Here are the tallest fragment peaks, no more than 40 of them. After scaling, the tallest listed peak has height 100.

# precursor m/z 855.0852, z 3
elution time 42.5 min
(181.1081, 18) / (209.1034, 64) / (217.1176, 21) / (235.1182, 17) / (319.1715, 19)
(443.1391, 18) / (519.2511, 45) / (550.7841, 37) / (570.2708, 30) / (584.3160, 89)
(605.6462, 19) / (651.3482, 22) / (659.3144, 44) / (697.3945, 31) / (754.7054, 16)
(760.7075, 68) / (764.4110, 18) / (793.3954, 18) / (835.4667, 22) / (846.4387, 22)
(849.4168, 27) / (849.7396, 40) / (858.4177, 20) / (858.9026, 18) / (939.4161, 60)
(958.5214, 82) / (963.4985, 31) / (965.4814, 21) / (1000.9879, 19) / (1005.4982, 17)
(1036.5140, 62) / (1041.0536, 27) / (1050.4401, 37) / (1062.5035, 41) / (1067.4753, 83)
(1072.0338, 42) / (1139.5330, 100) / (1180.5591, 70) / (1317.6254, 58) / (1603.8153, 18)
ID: WPHAAATLGGNAVHIQGTFDAESGR [0.90]
Theoretical neutral mass: 2562.2364 Da
Precursor mass error: -1.0 ppm
Explained intensity: 51%
Protein: N-acetyl-gamma-glutamyl-phosphate reductase (argC, Q0RFA6)
Organism: Frankia alni
Order not fixed by the main ion series: W1-P2, A6-L8, G9-V13, G17-F19, A21-E22, S23-R25
What each peak is:
- internal HA-CO, 181.1081
- internal HA, 209.1034
- internal PH, 235.1182
- y_3, 319.1715
- y_5, 519.2511
- y_12^2, 659.3144
- y_23^3, 760.7075
- prec-NH3^3, 849.4168
- y_17^2, 858.4177
- y_9, 939.4161
- b_19^2, 965.4814
- y_20^2, 1000.9879
- y_21^2, 1036.5140
- y_10-NH3, 1050.4401
- y_10, 1067.4753
- y_22^2, 1072.0338
- y_11, 1180.5591
- y_12, 1317.6254

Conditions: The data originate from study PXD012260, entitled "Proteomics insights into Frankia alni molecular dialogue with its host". Sample: Frankia alni ACN14a. Sample details: strain: ACN14a. Digestion was done with trypsin. The instrument used was Q Exactive.